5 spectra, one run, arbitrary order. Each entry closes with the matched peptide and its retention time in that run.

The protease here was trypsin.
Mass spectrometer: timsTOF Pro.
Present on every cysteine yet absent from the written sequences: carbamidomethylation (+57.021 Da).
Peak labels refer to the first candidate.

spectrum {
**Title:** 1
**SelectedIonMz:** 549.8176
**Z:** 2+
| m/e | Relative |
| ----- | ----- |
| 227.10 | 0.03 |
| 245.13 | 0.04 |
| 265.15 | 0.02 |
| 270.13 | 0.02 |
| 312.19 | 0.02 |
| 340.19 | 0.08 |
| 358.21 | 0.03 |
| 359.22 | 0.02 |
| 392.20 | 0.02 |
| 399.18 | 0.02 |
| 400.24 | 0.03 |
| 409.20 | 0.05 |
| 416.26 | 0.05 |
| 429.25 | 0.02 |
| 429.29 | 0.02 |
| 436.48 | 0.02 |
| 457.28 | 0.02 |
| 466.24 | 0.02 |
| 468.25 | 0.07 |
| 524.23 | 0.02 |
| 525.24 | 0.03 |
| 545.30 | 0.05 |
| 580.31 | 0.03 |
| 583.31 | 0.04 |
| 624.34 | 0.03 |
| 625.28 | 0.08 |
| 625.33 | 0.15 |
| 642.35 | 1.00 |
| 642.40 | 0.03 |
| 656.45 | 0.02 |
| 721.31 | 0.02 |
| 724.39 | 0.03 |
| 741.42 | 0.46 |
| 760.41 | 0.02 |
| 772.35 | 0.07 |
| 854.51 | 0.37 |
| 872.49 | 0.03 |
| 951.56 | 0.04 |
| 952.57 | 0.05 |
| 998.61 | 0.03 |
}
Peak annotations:
* 416.26 = y3 +LQR
* 545.30 = y4 +E
* 642.35 = y5 +P
* 741.42 = y6 +V
* 854.51 = y7 +I
* 951.56 = y8 +P
* 245.13 = b2 +FP
* 358.21 = b3 +I
* 457.28 = b4 +V
* 624.34 = y5-H2O
* 625.33 = y5-NH3
* 724.39 = y6-NH3
* 429.29 = a4
* 227.10 = internal PE
* 340.19 = internal PEL
* 468.25 = internal PELQ
* 952.57 = y8 13C
Possible identities:
1. FPIVPELQR | 99%
Elution time: 63.8 minutes

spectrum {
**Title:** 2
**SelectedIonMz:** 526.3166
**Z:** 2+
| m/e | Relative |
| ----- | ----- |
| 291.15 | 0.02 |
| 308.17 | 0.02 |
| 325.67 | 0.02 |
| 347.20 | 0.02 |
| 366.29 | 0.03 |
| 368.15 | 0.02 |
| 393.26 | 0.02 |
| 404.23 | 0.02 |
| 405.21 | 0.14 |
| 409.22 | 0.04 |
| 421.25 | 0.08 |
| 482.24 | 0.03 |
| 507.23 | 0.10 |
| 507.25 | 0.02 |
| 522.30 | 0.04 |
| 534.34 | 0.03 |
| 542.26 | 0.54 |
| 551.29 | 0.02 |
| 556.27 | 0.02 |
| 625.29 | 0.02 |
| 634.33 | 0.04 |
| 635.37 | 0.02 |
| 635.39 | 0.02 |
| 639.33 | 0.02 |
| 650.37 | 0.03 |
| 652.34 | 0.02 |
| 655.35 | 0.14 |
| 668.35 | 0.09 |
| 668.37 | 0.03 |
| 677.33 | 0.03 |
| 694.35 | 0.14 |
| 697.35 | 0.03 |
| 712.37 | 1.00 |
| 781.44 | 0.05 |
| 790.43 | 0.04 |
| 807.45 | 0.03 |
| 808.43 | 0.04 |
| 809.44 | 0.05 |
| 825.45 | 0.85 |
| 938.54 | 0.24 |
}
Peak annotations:
* 405.21 = y3 +TER
* 542.26 = y4 +H
* 655.35 = y5 +I
* 712.37 = y6 +G
* 825.45 = y7 +L
* 938.54 = y8 +L
* 807.45 = y7-H2O
* 808.43 = y7-NH3
* 404.23 = y7-H2O^2
* 308.17 = internal GIH
* 368.15 = internal HTE
* 409.22 = internal GIHT
* 421.25 = internal LGIH
Possible identities:
1. ILLGIHTER | 99%
Elution time: 31.5 minutes

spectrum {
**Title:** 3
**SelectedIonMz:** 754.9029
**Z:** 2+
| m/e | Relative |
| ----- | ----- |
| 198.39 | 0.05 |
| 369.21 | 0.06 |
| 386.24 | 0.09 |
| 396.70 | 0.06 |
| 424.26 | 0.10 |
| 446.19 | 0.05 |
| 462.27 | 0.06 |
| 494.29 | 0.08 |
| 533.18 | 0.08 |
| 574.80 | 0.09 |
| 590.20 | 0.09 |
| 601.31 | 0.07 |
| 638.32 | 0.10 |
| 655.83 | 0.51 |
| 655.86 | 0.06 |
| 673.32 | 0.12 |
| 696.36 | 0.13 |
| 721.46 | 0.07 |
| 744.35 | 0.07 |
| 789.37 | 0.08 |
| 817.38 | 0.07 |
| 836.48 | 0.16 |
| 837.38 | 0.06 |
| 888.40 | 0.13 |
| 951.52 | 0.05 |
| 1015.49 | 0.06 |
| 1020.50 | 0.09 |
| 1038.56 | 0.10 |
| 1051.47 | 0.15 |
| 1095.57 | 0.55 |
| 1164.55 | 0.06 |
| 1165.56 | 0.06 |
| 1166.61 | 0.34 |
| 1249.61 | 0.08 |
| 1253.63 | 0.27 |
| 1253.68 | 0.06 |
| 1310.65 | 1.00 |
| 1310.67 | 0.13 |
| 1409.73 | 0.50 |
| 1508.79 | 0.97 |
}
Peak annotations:
* 494.29 = y4
* 721.46 = y6 +KV
* 836.48 = y7 +D
* 951.52 = y8 +D
* 1038.56 = y9 +S
* 1095.57 = y10 +G
* 1166.61 = y11 +A
* 1253.63 = y12 +S
* 1310.65 = y13 +G
* 655.83 = y13^2
* 1409.73 = y14 +V
* 673.32 = b8
* 1015.49 = b11 +DKV
* 1249.61 = b13 +AY
* 574.80 = y11-H2O^2
* 696.36 = y14-H2O^2
* 1508.79 = parent
* 446.19 = internal SDDK
* 462.27 = internal KVAY
Possible identities:
1. VVGSAGSDDKVAYLK | 99%
Elution time: 27.5 minutes

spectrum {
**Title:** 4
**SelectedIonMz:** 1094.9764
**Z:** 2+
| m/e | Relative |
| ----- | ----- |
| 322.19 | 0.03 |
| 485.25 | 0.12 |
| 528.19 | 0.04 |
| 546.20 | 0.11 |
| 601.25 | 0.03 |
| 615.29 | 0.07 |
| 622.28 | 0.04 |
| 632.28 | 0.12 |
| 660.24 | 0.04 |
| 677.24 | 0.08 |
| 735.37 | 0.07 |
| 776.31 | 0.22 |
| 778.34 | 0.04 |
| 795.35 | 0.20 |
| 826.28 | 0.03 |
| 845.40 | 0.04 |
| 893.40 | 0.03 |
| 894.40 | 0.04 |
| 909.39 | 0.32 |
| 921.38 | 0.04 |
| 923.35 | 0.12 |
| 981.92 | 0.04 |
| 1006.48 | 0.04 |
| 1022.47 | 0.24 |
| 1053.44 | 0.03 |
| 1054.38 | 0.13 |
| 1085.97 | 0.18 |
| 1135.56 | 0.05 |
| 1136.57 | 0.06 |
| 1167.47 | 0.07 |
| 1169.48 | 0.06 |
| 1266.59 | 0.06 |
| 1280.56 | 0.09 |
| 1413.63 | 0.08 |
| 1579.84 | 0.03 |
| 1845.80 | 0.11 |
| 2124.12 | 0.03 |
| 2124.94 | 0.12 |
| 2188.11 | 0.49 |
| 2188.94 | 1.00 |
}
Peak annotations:
* 322.19 = y2 +FR
* 485.25 = y3 +Y
* 632.28 = y4 +M(ox)
* 795.35 = y5 +Y
* 909.39 = y6 +N
* 1022.47 = y7 +I
* 1135.56 = y8 +L
* 1266.59 = y9 +M
* 1413.63 = y10 +M(ox)
* 1845.80 = y14
* 546.20 = b5
* 677.24 = b6 +M
* 776.31 = b7 +V
* 923.35 = b8 +M(ox)
* 1054.38 = b9 +M
* 1167.47 = b10 +L
* 1280.56 = b11 +I
* 845.40 = y6-CH4SO
* 528.19 = b5-H2O
* 1085.97 = parent-H2O^2
* 2188.94 = parent
* 1136.57 = y8 13C
Possible identities:
1. DLDSDMVM(ox)MLINYM(ox)YFR | 99%
Elution time: 98.9 minutes

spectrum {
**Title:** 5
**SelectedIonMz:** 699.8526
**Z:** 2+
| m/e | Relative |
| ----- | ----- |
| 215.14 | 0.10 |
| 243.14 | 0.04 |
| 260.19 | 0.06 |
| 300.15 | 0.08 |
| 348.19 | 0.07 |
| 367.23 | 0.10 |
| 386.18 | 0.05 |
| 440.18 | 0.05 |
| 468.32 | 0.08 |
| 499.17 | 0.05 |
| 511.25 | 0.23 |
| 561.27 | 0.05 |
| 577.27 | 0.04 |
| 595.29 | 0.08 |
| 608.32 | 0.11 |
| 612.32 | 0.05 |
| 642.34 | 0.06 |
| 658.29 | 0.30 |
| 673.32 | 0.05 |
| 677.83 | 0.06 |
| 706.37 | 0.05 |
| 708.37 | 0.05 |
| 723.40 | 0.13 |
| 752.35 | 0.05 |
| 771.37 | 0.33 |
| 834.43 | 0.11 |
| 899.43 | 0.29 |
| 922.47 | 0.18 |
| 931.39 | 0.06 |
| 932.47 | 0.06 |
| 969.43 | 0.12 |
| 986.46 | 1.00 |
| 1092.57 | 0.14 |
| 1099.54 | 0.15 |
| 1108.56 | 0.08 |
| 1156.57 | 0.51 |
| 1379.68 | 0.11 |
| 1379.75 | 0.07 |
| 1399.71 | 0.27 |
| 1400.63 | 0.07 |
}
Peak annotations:
* 348.19 = y3 +SNK
* 511.25 = y4 +Y
* 658.29 = y5 +M(ox)
* 771.37 = y6 +L
* 386.18 = y6^2
* 899.43 = y7 +Q
* 986.46 = y8 +S
* 1099.54 = y9 +L
* 1156.57 = y10 +G
* 243.14 = b2 +EI
* 300.15 = b3 +G
* 922.47 = y8-CH4SO
* 969.43 = y8-NH3
* 1092.57 = y10-CH4SO
* 723.40 = b7-H2O
* 215.14 = a2
Possible identities:
1. EIGLSQLM(ox)YSNK | 99%
Elution time: 50.5 minutes